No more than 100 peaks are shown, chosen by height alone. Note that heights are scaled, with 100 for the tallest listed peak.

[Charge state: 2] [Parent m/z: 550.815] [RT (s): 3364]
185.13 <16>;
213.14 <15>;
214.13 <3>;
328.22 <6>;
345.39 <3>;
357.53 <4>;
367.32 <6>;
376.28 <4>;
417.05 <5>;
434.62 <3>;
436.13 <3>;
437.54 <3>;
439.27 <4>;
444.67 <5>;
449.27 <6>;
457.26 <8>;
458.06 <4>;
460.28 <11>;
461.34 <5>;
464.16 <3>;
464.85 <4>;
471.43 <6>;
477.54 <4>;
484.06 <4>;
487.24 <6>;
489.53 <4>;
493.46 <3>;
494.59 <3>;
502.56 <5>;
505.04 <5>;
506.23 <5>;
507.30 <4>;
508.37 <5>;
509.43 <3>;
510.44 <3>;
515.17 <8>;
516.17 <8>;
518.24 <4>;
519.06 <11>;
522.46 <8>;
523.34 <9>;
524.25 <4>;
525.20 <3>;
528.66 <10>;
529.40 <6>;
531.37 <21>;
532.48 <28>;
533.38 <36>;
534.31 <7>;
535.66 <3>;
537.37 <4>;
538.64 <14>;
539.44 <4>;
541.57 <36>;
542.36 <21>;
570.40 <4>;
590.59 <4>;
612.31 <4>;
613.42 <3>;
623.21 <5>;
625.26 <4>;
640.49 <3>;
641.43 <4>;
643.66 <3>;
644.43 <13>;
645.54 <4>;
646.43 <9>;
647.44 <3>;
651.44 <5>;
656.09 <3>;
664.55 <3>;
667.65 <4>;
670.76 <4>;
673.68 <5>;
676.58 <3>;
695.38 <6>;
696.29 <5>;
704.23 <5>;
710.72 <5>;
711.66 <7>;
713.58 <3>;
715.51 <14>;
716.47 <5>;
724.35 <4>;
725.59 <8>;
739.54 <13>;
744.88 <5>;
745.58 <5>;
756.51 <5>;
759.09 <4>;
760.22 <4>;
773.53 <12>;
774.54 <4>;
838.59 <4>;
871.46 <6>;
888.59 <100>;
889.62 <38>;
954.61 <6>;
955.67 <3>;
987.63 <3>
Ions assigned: y4 = 460.28; y5 +A = 531.37; y6 +L = 644.43; y7 +E = 773.53; y8 +D = 888.59; y9 +V = 987.63; b2 +LV = 213.14; b4 +DE = 457.26; b5 +L = 570.40; b6 +A = 641.43; b9 +DVV = 954.61; y8-NH3 = 871.46; b4-H2O = 439.27; a2 = 185.13; parent-H2O^2 = 541.57; y6+i = 645.54; y7+i = 774.54; y8+i = 889.62; b9+i = 955.67
Call: LVDELADVVK [99%]
Mods: none | Chemical formula: C49H85N11O17 | Share of listed intensity explained: 39% | Bonds covered: 7 of 9 | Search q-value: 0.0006 | Source protein: Leucine--tRNA ligase (leuS, Q182K8) | Species: Clostridioides difficile

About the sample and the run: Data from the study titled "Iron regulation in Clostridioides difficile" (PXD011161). Organism(s): Clostridioides difficile 050-P50-2011. Recorded for this sample: material: cells (cytoplasmic proteome); genotype: wild type; treatment: low iron; dose: 0.2 µM iron; time: exponential growth phase; medium: Clostridium difficile minimal medium (CDMM). The peptides come from proteins digested with trypsin. Run on LTQ Orbitrap Elite, fragmented with CID. Fragments were measured at unit resolution, so match them within 0.5 m/z.